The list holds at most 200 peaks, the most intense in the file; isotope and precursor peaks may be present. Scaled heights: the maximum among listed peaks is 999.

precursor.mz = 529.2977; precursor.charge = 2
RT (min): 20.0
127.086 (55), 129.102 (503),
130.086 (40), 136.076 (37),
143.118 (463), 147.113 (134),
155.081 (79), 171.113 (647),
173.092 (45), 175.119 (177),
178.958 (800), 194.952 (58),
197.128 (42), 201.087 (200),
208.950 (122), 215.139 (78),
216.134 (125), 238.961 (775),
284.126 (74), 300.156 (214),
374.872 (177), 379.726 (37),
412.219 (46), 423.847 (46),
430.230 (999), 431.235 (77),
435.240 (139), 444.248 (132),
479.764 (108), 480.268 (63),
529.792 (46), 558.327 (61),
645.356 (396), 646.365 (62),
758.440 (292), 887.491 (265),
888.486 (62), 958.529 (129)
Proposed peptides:
  VAEISKPGEK: 99%
Modifications: none
Theoretical neutral mass: 1056.5815 Da
Precursor error: -0.6 ppm
Intensity explained: 69%
Backbone bonds with an ion: 7 of 9
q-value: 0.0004
Source protein: Succinate dehydrogenase [ubiquinone] flavoprotein subunit 1, mitochondrial (SDH1-1, O82663)
Residues: 461-470
Assigned peaks: 147.113 (y1) | 430.230 (y4) | 558.327 (y5) | 645.356 (y6) | 758.440 (y7) | 379.726 (y7^2) | 887.491 (y8) | 444.248 (y8^2) | 958.529 (y9) | 479.764 (y9^2) | 171.113 (b2) | 300.156 (b3) | 129.102 (y1-H2O) | 130.086 (y1-NH3) | 412.219 (y4-H2O) | 435.240 (y8-H2O^2) | 143.118 (a2) | 127.086 (int(PG-CO)) | 155.081 (int(PG)) | 173.092 (int(AE-CO)) | 201.087 (int(AE)) | 216.134 (int(SK)) | 284.126 (int(PGE)) | 431.235 (y4 isotope) | 480.268 (y9^2 isotope) | 646.365 (y6 isotope)

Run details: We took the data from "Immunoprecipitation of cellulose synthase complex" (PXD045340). Origin (species): Arabidopsis thaliana. Recorded for this sample: material: seedlings; genotype: expressing LTi6b-GFP; treatment: control bait LTi6b-GFP; time: 10 days old; extract: GFP-Trap immunoprecipitation, on-bead trypsin digest. Enzymatic digestion was performed using trypsin. The measurements used Q Exactive as the mass spectrometer and HCD for fragmentation.